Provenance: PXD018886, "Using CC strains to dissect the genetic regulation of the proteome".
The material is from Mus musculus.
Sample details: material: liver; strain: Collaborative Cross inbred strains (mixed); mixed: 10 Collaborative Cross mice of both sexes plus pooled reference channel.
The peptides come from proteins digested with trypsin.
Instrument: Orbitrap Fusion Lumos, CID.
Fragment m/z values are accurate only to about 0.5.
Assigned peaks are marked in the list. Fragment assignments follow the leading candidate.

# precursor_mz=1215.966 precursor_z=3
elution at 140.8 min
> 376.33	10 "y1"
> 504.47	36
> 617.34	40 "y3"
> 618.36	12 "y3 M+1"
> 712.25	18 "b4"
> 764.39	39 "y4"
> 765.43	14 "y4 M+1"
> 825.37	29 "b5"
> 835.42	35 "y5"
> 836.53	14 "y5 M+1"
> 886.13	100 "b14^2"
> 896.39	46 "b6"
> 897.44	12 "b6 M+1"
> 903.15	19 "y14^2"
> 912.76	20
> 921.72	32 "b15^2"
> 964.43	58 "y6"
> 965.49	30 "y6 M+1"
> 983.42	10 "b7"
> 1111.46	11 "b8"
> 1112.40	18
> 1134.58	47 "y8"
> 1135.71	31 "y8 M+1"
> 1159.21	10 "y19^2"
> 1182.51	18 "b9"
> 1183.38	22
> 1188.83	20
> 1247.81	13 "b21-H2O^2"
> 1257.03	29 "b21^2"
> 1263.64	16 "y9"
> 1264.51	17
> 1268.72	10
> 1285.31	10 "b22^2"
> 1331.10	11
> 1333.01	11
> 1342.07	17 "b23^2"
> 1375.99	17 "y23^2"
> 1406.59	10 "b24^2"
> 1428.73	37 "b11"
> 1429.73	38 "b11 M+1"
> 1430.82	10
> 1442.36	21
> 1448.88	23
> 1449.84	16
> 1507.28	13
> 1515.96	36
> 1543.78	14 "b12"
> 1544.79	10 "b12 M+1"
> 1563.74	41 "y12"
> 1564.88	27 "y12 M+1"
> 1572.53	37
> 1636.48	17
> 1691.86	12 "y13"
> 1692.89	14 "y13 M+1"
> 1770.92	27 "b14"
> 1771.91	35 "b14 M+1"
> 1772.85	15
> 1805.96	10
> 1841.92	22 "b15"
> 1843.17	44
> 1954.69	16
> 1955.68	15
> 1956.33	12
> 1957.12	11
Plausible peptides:
#1 [TMT6plex]-TAYFLASQAM[Oxidation]VDNLALQDGQEGIEAFIQK[TMT6plex] 0.99
Intensity explained: 69%; Backbone bonds with an ion: 21 of 28; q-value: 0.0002; From protein: Enoyl-CoA hydratase domain-containing protein 3, mitochondrial (Echdc3, Q9D7J9); Position in protein: 265-293; Taxon: Mus musculus; Measured neutral mass: 3644.876 Da